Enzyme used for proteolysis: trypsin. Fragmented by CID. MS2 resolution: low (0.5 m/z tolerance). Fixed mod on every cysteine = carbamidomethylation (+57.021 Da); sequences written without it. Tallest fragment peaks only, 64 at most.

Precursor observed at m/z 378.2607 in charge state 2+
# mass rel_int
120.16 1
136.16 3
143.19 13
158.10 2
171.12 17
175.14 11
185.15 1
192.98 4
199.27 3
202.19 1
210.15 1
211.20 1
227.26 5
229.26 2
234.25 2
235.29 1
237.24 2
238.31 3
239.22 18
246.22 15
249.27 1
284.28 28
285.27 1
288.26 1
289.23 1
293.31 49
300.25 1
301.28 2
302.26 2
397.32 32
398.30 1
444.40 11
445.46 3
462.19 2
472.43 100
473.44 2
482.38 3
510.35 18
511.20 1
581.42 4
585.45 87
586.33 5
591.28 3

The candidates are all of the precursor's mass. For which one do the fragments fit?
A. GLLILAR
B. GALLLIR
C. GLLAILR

A, namely GLLILAR. Looking at matched b and y ions, we get 10 for A, 3 for B and 8 for C.

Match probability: 98%
Peaks accounted for: [(143.19, "a2"), (158.10, "y1-NH3"), (171.12, "b2"), (175.14, "y1"), (246.22, "y2"), (284.28, "b3"), (293.31, "y5^2"), (397.32, "b4"), (398.30, "b4 iso1"), (472.43, "y4"), (473.44, "y4 iso1"), (482.38, "a5"), (510.35, "b5"), (511.20, "b5 iso1"), (581.42, "b6"), (585.45, "y5"), (586.33, "y5 iso1")]